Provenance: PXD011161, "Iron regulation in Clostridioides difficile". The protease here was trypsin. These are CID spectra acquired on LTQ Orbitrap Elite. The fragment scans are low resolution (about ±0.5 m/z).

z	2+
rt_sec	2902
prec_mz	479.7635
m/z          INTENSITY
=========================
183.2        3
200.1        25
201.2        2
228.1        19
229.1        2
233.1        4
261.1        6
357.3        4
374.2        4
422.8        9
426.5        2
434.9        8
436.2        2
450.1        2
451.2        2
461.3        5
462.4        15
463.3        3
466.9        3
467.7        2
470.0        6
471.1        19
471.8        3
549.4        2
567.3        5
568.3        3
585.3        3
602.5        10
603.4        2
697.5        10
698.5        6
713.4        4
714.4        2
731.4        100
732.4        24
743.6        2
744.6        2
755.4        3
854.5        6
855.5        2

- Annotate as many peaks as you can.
  261.1: y2
374.2: y3
602.5: y5
731.4: y6
422.8: y7 2+
228.1: b2
713.4: y6-H2O
567.3: b5-H2O
200.1: a2
471.1: parent-H2O 2+
603.4: y5 isotope
732.4: y6 isotope

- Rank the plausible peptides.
  1. NIEDIINK - very strong

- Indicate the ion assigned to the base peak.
  What appears at m/z 731.4 is y6, namely the last 6 residues (EDIINK), charge 1+.

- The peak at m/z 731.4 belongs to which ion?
  m/z 731.4, ion y6, the last 6 residues (EDIINK), charge 1+.

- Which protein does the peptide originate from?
  Protein of uncharacterized function (DUF3186) (SAMEA1710456_00479, A0AAX3GX71), residues 109 to 116 (other genes whose proteins hold it: 4).